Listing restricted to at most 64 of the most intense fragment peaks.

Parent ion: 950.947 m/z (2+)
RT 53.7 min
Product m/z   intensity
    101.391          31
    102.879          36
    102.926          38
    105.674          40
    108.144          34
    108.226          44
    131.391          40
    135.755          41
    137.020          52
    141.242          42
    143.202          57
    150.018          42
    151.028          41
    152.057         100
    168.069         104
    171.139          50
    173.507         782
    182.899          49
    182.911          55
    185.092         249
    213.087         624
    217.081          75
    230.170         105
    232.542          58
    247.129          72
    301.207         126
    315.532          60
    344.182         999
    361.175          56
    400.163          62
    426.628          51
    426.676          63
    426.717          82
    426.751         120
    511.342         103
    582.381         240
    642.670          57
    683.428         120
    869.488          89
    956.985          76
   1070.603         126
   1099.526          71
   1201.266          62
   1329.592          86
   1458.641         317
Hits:
  [TMT6plex]-APLATGEDDDDEVPDL (99%)
Mods: a TMT 6/10/11-plex tag on the N-terminus
Chemical formula: C77[13C]4H126N17[15N]O34
Matched intensity: 39%
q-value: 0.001
Source protein: Transcription factor BTF3 (BTF3, P20290)
Species: Homo sapiens
Termini: one end was not made by the enzyme
Residues the ladder does not order: P2-L3, G6-E7, D15-L16
Identified fragments: 230.170 (tag ion) | 247.129 (y2) | 301.207 (b1) | 344.182 (y3) | 511.342 (b3) | 582.381 (b4) | 683.428 (b5) | 869.488 (b7) | 1329.592 (b11) | 1458.641 (b12)

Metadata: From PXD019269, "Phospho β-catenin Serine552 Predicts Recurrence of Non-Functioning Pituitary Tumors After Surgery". The sample comes from Homo sapiens. Recorded for this sample: material: pituitary tumour tissue; clinical group: non-functioning pituitary tumour; extract: TiO2 phosphopeptide enrichment; tmt channels: non-invasive/non-recurrent (126), invasive (127, 129), recurrent (130); fraction: bRPLC fraction 6. Proteins were cut into peptides with trypsin. Setup: LTQ Orbitrap, HCD.